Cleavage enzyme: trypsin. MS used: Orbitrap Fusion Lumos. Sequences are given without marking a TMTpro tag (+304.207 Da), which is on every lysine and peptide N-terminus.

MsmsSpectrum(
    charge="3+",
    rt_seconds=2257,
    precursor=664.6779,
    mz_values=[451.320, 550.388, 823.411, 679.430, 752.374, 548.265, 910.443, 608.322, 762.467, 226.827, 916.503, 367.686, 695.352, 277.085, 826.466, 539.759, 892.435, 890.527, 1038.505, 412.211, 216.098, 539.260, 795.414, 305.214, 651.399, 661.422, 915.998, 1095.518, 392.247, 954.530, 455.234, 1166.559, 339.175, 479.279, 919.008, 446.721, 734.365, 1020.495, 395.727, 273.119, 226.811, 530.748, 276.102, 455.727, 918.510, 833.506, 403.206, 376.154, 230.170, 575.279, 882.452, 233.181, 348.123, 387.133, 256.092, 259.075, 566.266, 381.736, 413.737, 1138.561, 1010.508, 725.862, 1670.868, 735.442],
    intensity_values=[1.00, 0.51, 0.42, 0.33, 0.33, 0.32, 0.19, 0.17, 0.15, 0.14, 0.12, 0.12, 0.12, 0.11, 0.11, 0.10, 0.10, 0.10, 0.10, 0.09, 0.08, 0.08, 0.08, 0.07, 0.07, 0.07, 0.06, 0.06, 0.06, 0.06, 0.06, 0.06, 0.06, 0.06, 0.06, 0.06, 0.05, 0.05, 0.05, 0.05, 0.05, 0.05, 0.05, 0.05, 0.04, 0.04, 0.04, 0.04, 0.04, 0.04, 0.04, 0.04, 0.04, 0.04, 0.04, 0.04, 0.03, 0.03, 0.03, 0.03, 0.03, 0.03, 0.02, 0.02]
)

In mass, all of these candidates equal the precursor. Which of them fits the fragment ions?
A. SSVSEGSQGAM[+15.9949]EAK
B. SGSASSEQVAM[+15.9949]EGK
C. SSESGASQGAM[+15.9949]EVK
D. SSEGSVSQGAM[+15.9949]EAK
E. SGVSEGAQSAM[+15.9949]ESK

C - SSESGASQGAM[+15.9949]EVK.

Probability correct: 0.99
Ions assigned: [(216.10, "int SQ"), (259.08, "int M[+15.9949]E-H2O"), (273.12, "int SQG"), (276.10, "int GAM[+15.9949]"), (277.09, "int M[+15.9949]E"), (305.21, "tag ion"), (348.12, "int AM[+15.9949]E"), (376.15, "int M[+15.9949]EV"), (381.74, "y4-CH4SO^2+"), (392.25, "b1"), (413.74, "y4^2+"), (451.32, "y1"), (479.28, "b2"), (550.39, "y2"), (608.32, "b3"), (661.42, "y3-H2O"), (679.43, "y3"), (695.35, "b4"), (734.37, "b5-H2O"), (752.37, "b5"), (762.47, "y4-CH4SO"), (795.41, "a6"), (823.41, "b6"), (826.47, "y4"), (833.51, "y5-CH4SO"), (882.45, "a7"), (890.53, "y6-CH4SO"), (892.44, "b7-H2O"), (910.44, "b7"), (954.53, "y6"), (1010.51, "a8"), (1020.50, "b8-H2O"), (1038.51, "b8"), (1095.52, "b9"), (1138.56, "a10"), (1166.56, "b10")]